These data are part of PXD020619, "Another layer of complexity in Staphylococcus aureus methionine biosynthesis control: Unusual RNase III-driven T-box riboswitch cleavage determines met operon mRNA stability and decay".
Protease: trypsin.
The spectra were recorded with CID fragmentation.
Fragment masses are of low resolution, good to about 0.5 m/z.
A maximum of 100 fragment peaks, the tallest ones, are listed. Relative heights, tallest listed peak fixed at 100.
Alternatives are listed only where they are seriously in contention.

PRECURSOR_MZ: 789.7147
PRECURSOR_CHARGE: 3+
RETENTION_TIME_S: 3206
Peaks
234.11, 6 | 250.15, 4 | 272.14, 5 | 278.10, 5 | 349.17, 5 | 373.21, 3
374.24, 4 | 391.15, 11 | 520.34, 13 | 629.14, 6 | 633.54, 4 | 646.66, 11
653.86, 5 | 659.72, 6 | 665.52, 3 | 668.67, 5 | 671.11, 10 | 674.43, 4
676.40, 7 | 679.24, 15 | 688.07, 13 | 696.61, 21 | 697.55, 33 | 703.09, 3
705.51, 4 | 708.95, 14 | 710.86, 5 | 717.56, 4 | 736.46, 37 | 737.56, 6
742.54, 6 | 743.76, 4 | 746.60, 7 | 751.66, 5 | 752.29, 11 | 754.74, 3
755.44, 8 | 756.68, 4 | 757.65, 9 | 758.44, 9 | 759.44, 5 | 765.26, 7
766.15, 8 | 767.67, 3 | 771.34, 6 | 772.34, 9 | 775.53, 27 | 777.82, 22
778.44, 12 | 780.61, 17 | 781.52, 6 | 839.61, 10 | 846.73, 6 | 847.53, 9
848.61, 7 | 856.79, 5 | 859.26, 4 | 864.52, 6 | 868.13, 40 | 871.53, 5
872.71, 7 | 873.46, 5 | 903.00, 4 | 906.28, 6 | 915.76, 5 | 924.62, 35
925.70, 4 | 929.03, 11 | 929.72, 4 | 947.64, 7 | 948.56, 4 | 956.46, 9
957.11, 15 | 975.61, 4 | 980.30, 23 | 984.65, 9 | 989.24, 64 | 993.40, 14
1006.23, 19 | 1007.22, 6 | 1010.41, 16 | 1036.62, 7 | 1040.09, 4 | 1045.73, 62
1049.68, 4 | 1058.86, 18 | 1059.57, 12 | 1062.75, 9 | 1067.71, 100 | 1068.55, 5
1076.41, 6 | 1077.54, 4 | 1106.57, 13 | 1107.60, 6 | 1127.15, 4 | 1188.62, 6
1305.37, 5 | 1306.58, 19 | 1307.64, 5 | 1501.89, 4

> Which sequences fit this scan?
NYIEIGKEEGKLEQGGGTDDSK (near certain)

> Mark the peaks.
234.11	y2
349.17	y3
679.24	y7
736.46	y8
993.40	y10
1106.57	y11
646.66	y13 2+
710.86	y14 2+
775.53	y15 2+
839.61	y16 2+
868.13	y17 2+
924.62	y18 2+
989.24	y19 2+
1045.73	y20 2+
697.55	y20 3+
1127.15	y21 2+
278.10	b2
391.15	b3
520.34	b4
633.54	b5
947.64	b8
688.07	b12 2+
873.46	b16 2+
1010.41	b19 2+
1067.71	b20 2+
847.53	y9-NH3
373.21	b3-H2O
374.24	b3-NH3
1059.57	b9-NH3
250.15	a2
737.56	y8 M+1
948.56	b8 M+1
1107.60	y11 M+1

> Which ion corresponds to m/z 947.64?
m/z: 947.64 | Ion: b8 | Description: the first 8 residues (NYIEIGKE), charge 1+

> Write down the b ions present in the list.
b2, b3, b4, b5, b8, b12, b16, b19 and b20.

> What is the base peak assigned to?
You are looking at b20 2+ at m/z 1067.71, which corresponds to the first 20 residues (NYIEIGKEEGKLEQGGGTDD), charge 2+.